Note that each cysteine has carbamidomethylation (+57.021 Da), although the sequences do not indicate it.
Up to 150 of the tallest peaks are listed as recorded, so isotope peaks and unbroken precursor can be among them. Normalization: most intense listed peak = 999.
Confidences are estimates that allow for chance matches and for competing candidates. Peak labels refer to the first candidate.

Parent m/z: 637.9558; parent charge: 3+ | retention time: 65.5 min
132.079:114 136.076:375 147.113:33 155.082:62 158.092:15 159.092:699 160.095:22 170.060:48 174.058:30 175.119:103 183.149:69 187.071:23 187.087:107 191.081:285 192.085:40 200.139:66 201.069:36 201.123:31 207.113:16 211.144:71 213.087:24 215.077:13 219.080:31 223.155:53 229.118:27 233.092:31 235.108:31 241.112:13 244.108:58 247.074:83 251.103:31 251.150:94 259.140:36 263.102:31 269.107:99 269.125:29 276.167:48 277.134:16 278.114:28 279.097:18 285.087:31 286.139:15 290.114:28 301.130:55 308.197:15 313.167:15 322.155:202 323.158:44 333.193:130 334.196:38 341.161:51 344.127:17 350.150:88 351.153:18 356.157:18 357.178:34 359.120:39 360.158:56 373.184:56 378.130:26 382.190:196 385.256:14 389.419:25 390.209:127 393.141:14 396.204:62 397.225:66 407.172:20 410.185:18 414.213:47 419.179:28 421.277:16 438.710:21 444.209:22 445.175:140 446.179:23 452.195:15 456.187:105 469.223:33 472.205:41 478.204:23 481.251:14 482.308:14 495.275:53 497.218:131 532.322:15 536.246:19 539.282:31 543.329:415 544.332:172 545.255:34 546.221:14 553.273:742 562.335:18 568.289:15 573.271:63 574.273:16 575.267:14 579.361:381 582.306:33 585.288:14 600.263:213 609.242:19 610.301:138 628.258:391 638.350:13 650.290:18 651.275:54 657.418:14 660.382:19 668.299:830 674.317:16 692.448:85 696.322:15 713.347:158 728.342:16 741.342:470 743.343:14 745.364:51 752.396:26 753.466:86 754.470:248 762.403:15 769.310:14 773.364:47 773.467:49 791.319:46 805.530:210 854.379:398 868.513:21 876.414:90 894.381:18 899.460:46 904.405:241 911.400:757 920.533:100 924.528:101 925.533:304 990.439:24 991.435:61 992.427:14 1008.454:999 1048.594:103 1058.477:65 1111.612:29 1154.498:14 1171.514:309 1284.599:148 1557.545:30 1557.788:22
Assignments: imm. Y (136.076), internal PG (155.082), y1-NH3 (158.092), imm. W (159.092), imm. W isotope (160.095), y1 (175.119), internal DI-CO (201.123), a2 (219.080), internal HL-CO (223.155), internal DI (229.118), internal MH-CO (241.112), internal GW (244.108), b2 (247.074), internal DY-CO (251.103), internal HL (251.150), y2-NH3 (259.140), internal MH (269.107), y2 (276.167), internal YN (278.114), internal DY (279.097), internal PGW (341.161), b3 (360.158), y3-NH3 (373.184), internal IMH (382.190), y3 (390.209), internal DYN (393.141), internal HLY (414.213), y6-NH3++ (419.179), internal PGWD (456.187), internal IMHL (495.275), internal DIMH (497.218), y4-NH3 (536.246), internal MHLY (545.255), y4 (553.273), a5 (600.263), b5 (628.258), y5-H2O (650.290), y5-NH3 (651.275), y5 (668.299), a6 (713.347), b6 (741.342), y6 (854.379), a7 (876.414), y7-NH3 (894.381), b7 (904.405), y7 (911.400), y8-H2O (990.439), y8-NH3 (991.435), y8 (1008.454), b9 (1058.477), y9-NH3 (1154.498), y9 (1171.514), y10 (1284.599)
Top hit: MDIMHLYPGWDYNTR [very high, 98%]
Modifications: none
Molecular formula: C86H122N22O24S2
Theoretical neutral mass: 1910.8444 Da
Error: +0.6 ppm
Backbone bonds with an ion: 12 of 14
Source protein: Efflux ABC transporter, permease protein (FUT82_12180, A0A0B7GW77)
Position in protein: 56-70
Residues whose order the peaks leave open: M1-D2, M4-H5
Likely also present: YWGNPLPIWK (2+), giving y1 (147.113), y2 (333.193), b2 (350.150), b3 (407.172), y4 (543.329), y6 (753.466), y8 (924.528)

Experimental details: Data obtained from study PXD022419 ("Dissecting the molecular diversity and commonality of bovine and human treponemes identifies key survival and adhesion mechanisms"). Experimental condition: organism: Treponema phagedenis; material: cell pellet. Peptides were generated by digestion with trypsin. MS/MS acquired on Q Exactive.